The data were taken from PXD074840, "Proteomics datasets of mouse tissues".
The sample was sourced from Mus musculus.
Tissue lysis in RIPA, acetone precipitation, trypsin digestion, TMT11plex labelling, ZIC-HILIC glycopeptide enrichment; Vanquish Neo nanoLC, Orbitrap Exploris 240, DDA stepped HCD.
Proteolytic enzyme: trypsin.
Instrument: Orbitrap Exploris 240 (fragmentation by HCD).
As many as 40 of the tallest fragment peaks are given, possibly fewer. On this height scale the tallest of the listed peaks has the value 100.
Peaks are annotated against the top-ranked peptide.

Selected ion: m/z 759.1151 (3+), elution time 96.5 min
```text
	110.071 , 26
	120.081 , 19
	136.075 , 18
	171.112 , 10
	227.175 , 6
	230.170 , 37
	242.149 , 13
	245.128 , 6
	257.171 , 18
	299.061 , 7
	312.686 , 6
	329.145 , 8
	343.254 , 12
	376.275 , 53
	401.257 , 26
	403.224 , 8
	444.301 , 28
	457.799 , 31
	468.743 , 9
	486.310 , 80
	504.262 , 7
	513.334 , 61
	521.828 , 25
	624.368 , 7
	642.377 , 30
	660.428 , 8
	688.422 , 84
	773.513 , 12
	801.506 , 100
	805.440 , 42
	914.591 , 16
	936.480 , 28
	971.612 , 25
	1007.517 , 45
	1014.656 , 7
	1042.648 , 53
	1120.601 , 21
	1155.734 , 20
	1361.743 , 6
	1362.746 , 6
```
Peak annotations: 110.071 Imm-H | 120.081 Imm-F | 136.075 Imm-Y | 171.112 internal LG | 227.175 internal IL | 230.170 cleaved tag | 242.149 internal LGA | 245.128 internal PF | 257.171 y2^2 | 312.686 y3-H2O^2 | 343.254 b1 | 376.275 y1 | 403.224 y4^2 | 444.301 b2 | 468.743 y5^2 | 504.262 y6^2 | 513.334 y2 | 624.368 y3-H2O | 642.377 y3 | 660.428 a4 | 688.422 b4 | 773.513 a5 | 801.506 b5 | 805.440 y4 | 914.591 b6 | 936.480 y5 | 971.612 b7 | 1007.517 y6 | 1014.656 a8 | 1042.648 b8 | 1120.601 y7 | 1155.734 b9 | 1361.743 y10 | 1362.746 y10 13C
Possible identities:
1. (+229.16)-LTPFILGALIAMYEHK(+229.16) | 0.99
Molecular formula: C103[13C]8H177N21[15N]2O25S | Theoretical neutral mass: 2274.3216 Da | Precursor error: +0.8 ppm | Bonds covered: 14 of 15 | Neutral mass: 2274.323 Da